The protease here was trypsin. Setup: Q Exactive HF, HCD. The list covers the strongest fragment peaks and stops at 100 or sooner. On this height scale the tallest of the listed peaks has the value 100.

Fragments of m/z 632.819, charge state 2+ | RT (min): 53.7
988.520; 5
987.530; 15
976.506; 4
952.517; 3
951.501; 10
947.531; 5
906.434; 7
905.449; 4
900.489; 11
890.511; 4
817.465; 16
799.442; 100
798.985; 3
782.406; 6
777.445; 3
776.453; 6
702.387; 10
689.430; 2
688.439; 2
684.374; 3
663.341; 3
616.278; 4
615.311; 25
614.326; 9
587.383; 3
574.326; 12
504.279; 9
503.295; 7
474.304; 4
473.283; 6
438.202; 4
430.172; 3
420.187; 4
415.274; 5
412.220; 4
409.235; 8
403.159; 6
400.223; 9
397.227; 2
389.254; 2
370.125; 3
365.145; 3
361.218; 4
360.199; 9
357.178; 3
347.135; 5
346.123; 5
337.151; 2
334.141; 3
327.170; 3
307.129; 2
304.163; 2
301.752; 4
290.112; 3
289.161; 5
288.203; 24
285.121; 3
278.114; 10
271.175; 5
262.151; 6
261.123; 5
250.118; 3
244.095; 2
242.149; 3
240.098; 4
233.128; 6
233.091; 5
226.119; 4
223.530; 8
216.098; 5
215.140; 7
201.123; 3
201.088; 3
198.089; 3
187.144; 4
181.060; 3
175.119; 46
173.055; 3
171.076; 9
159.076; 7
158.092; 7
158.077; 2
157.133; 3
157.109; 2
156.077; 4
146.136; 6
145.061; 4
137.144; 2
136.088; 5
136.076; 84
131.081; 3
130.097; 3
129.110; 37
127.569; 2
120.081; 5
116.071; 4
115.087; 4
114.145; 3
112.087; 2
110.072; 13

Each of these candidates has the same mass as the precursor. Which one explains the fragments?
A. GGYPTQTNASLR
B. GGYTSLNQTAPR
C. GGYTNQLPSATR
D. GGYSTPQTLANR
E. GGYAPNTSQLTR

D: GGYSTPQTLANR.

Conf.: near certain, 99%
Peaks accounted for: y1 = 175.119; y2 = 289.161; y3 = 360.199; y4 = 473.283; y5 = 574.326; y6 = 702.387; y7 = 799.442; y7²⁺ = 400.223; y8 = 900.489; y9 = 987.530; b3 = 278.114; b4 = 365.145; b9 = 905.449; y1-H2O = 157.109; y1-NH3 = 158.092; y6-H2O = 684.374; y7-NH3 = 782.406; b4-H2O = 347.135; a3 = 250.118; a4 = 337.151; int(TL-CO) = 187.144; int(TL) = 215.140; int(PQ) = 226.119; immonium R-NH3 = 112.087; immonium Y = 136.076